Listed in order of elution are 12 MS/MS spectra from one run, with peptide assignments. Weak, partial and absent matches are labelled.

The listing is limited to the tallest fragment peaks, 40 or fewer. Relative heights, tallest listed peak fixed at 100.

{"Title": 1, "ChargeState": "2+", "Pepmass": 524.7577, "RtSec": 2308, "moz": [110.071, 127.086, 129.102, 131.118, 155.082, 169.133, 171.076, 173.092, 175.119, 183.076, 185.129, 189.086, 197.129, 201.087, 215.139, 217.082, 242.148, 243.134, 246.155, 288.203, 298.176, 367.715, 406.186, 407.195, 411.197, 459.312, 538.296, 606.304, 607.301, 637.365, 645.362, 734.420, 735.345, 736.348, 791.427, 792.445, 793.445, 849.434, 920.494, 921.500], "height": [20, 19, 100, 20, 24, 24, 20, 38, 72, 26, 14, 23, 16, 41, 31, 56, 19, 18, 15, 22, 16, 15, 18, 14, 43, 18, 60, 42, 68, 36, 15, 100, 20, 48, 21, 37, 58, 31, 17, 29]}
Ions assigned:
175.119 y1
246.155 y2
406.186 y3
606.304 y5
735.345 y6
201.087 b2
183.076 b2-H2O
173.092 a2
Putative peptide: EALESIC(+57.02)AR
Estimated confidence: fairly high, 95%
Modifications: carbamidomethylation on C7
Organism: Cupriavidus metallidurans
Stretches of unproven order: E1-A2, S5-I6

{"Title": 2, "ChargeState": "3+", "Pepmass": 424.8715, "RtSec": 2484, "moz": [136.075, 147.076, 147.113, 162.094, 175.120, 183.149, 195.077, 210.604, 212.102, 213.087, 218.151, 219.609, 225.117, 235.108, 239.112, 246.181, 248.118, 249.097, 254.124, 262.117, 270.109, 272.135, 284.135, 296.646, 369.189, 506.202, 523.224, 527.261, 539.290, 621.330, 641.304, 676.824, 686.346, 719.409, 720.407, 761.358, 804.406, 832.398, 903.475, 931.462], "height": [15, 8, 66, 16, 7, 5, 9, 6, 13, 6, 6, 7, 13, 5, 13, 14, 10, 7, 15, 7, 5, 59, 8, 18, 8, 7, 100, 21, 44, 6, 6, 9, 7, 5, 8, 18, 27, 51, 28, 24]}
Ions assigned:
147.113 y1
218.151 y2
686.346 y6
147.076 a2
136.075 imm(Y)
Putative peptide: SSQHFYASFAK
Estimated confidence: low, 40%

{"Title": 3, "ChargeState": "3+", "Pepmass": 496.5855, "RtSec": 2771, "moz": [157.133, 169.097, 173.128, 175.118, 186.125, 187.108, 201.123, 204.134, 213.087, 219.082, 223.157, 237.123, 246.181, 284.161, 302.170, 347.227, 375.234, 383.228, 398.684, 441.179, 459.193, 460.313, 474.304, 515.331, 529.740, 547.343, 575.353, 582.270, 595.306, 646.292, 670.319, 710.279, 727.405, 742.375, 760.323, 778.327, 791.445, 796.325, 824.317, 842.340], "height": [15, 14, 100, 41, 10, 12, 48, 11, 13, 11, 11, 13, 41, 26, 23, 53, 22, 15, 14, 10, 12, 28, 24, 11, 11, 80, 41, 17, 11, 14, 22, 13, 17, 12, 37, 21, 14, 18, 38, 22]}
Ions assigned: nothing assigned
Putative peptide: unidentified

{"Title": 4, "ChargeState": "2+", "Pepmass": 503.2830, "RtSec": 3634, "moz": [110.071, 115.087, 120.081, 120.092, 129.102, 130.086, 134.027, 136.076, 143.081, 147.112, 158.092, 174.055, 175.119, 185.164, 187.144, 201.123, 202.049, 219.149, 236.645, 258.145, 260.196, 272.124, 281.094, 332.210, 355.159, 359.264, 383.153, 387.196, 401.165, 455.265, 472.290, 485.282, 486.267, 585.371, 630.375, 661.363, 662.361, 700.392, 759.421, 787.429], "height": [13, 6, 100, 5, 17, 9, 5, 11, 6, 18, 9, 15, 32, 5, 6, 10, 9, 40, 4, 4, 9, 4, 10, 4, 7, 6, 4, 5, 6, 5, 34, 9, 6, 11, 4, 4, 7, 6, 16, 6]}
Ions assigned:
147.112 y1
260.196 y2
359.264 y3
630.375 y6
759.421 y7
129.102 y1-H2O
130.086 y1-NH3
219.149 a2
272.124 int(DGV)
401.165 int(VEDG)
120.081 imm(F)
Putative peptide: FVEDGVVLK
Estimated confidence: fairly high, 90%
Modifications: none
Organism: Cupriavidus metallidurans
Stretches of unproven order: F1-V2, D4-V6

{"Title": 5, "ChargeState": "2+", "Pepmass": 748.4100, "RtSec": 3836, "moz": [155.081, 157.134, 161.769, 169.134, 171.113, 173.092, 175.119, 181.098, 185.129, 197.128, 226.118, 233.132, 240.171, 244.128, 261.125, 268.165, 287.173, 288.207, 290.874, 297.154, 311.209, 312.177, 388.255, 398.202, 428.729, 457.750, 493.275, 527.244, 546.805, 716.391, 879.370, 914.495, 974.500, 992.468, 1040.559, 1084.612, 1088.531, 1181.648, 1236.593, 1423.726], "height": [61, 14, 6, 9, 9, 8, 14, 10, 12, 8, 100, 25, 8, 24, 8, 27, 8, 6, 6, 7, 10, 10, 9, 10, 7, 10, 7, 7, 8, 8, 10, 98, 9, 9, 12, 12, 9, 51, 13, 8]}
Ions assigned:
388.255 y4
716.391 y7
914.495 y9
457.750 y9++
1084.612 y11
1181.648 y12
173.092 b2
244.128 b3
155.081 b2-H2O
226.118 b3-H2O
297.154 b4-H2O
171.113 int(GL)
268.165 int(PGL)
398.202 int(PTAQ)
527.244 int(PTAQE)
Putative peptide: ATAAPGLPTAQEAGLK
Estimated confidence: fairly high, 90%
Modifications: none
Organism: Cupriavidus metallidurans
Stretches of unproven order: A1-T2, G6-L7, P8-T9, A10-E12, A13-K16

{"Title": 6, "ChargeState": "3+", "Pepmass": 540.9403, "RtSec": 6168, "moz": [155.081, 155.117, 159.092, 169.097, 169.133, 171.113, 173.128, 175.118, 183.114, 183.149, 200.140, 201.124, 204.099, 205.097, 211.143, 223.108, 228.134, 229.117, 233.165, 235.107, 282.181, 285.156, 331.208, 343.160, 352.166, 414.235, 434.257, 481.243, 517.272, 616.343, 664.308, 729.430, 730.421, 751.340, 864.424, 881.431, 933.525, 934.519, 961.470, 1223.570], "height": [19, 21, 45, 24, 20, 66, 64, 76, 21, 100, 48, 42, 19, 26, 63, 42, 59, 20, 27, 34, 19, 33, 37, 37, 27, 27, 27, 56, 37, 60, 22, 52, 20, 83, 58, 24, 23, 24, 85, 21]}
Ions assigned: nothing assigned
Putative peptide: not identified

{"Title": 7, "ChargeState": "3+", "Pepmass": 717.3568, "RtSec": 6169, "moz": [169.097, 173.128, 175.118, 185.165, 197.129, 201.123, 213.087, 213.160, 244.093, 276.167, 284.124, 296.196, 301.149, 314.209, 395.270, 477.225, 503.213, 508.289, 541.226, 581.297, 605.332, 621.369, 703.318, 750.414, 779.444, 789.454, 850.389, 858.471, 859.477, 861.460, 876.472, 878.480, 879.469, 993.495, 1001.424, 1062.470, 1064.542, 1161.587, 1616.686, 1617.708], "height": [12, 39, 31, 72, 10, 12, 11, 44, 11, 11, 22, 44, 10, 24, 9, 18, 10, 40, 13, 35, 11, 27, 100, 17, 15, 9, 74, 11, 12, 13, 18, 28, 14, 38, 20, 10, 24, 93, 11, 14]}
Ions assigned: nothing assigned
Putative peptide: unassigned
Seems to contain ions of: YKAEIIASIPADQEIGLYR (3+, m/z 717.39): y1 175.118, y4 508.289, b5 605.332, y5 621.369, y6 750.414, b7 789.454, y8 993.495, y9 1064.542, y10 1161.587

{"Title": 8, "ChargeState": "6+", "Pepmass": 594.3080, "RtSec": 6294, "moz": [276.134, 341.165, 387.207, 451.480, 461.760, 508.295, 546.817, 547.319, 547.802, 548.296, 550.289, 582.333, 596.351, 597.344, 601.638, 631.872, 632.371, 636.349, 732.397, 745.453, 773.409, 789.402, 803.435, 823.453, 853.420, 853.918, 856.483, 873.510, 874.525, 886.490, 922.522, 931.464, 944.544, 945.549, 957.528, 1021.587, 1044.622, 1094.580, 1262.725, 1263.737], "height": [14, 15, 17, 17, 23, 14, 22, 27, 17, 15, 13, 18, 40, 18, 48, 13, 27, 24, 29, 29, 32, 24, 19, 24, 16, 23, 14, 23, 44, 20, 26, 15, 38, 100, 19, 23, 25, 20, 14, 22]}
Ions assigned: nothing assigned
Putative peptide: no peptide assigned

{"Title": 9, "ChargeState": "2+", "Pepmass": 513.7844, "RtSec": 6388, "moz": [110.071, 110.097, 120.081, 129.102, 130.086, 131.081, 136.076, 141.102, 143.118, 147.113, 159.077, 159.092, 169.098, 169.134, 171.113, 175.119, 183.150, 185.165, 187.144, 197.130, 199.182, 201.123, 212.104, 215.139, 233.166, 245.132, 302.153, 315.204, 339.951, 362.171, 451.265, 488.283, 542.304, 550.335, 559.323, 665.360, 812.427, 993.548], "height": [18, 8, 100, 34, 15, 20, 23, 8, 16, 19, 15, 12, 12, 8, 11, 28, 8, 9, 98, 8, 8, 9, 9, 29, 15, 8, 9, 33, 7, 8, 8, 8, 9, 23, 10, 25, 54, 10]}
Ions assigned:
175.119 y1
451.265 y3
550.335 y4
665.360 y5
812.427 y6
215.139 b2
197.130 b2-H2O
187.144 a2
362.171 int(FDV)
120.081 imm(F)
136.076 imm(Y)
Putative peptide: TLFDVLYR
Estimated confidence: fairly high, 95%
Modifications: none
Organism: Cupriavidus metallidurans
Stretches of unproven order: T1-L2, L6-Y7

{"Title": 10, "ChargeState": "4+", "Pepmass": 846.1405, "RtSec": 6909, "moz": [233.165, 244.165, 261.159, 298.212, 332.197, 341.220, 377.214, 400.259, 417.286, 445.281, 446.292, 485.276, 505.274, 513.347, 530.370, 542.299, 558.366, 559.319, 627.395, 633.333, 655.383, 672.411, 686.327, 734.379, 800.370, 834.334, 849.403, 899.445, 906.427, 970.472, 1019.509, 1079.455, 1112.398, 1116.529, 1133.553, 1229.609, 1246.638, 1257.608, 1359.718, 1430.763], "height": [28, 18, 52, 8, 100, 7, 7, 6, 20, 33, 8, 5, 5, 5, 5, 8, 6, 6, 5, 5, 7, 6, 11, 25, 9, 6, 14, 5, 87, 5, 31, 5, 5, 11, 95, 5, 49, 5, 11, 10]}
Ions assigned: nothing assigned
Putative peptide: unidentified
Seems to contain ions of: AAPDGYTIGISTVSTMAVNPAC(+57.02)NPK (3+, m/z 845.75): y2 244.165, y6 686.327, y7 800.370, y8 899.445, y9 970.472, b13 1246.638

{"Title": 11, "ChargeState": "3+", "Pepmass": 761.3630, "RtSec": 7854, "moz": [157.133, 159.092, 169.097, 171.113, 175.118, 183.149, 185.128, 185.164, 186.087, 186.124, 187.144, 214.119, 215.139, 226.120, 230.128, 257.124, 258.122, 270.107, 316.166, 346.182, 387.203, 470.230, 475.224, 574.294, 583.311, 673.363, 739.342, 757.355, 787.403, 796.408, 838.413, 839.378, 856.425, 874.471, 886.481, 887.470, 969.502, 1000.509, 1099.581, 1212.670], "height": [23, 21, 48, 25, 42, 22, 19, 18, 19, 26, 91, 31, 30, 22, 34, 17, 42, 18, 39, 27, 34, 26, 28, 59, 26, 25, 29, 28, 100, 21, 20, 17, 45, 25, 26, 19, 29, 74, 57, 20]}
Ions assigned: nothing assigned
Putative peptide: unidentified
Seems to contain ions of: TIPAFAPGDTVIVNVNVVEGNR (3+, m/z 761.41): y1 175.118, b2 215.139, y3 346.182, y4 475.224, y5 574.294, y6 673.363, y7 787.403, y10 1099.581, y11 1212.670

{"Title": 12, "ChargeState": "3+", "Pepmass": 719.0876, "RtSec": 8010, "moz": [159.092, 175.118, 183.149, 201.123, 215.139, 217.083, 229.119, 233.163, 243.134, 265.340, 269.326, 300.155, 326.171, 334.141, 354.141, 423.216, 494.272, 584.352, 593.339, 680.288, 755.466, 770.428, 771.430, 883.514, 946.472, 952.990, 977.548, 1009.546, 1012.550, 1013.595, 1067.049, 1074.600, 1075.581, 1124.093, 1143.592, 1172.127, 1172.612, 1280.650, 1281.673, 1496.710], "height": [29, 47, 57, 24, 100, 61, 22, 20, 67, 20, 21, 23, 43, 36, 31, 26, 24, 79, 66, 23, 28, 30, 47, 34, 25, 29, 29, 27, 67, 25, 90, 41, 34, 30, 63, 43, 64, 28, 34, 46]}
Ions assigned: nothing assigned
Putative peptide: unknown
Seems to contain ions of: IEGFIVSEHMELWPQALR (3+, m/z 719.04): y1 175.118, b2 243.134, b3 300.155, y5 584.352, y6 770.428, y7 883.514, y9 1143.592, y10 1280.650

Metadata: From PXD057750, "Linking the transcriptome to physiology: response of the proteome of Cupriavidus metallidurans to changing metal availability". The sample under study is from Cupriavidus metallidurans CH34. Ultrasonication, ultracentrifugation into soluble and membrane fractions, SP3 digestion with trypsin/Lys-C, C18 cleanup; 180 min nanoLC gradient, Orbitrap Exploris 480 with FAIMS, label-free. Conditions of this sample: medium: Tris-buffered mineral salt medium with sodium gluconate. Peptides were produced with trypsin as the protease. The measurements used Orbitrap Exploris 480 as the mass spectrometer and HCD for fragmentation.